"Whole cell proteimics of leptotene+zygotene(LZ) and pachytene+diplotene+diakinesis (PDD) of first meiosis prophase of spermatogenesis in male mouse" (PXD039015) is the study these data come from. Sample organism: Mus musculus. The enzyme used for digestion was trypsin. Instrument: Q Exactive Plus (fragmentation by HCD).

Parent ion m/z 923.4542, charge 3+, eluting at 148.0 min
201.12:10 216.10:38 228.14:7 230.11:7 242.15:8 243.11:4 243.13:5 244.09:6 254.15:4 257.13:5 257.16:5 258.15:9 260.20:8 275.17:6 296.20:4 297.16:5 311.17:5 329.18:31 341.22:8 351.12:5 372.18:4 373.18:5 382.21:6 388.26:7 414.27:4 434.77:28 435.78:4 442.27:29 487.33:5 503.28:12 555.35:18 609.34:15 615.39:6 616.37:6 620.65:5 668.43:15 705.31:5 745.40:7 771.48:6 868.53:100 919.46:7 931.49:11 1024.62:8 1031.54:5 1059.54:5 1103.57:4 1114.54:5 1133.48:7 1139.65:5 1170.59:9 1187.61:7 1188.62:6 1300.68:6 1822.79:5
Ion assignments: 228.14 b2 | 257.16 y2-H2O | 258.15 y2-NH3 | 275.17 y2 | 388.26 y3 | 503.28 y4 | 616.37 y5 | 745.40 y6 | 931.49 y7 | 1059.54 y8 | 1170.59 y9-NH3 | 1187.61 y9 | 1300.68 y10
Likeliest peptide: LNNEYSQQFMNVLQQWELDIQK
ID confidence: 0.90
Calculated monoisotopic mass: 2767.3276 Da | Cleavages seen: 10 of 21 | Protein match: Synaptonemal complex protein 3 (Sycp3, P70281) | Position in protein: 139-160